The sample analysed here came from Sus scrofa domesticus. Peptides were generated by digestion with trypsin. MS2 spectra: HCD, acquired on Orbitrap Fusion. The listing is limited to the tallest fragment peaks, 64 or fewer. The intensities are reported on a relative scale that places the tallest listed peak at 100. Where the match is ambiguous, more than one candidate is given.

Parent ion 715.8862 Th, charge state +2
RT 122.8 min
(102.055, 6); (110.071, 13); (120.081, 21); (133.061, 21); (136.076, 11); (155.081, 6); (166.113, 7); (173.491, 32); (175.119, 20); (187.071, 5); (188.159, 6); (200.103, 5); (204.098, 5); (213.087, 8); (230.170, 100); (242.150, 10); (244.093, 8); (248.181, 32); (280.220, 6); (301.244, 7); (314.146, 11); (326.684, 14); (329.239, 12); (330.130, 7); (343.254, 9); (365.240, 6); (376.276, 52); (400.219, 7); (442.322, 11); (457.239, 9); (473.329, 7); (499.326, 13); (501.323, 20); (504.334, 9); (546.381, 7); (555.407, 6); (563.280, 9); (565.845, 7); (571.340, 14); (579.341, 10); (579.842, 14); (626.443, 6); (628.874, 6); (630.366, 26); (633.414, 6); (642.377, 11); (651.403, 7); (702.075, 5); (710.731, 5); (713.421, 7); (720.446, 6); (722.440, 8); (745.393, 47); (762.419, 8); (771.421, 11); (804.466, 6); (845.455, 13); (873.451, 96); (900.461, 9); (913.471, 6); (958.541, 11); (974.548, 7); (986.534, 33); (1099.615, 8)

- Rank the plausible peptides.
  (tmt)-GTLEDQIIQAN
Assignment confidence: 0.99

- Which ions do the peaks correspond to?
    230.170 tag ion
  873.451 b(6)
  745.393 b(5)
  986.534 b(7)
  630.366 b(4)
  133.061 y(1)
  501.323 b(3)
  845.455 a(6)
  958.541 a(7)
  314.146 y(3)-H2O
  1099.615 b(8)
  473.329 a(3)
  102.055 imm(E)
  187.071 y(2)-NH3
  204.098 y(2)

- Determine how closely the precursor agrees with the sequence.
  m/z calculated: 715.8881. Resulting error: -2.6 ppm.

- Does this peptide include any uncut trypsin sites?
  Zero.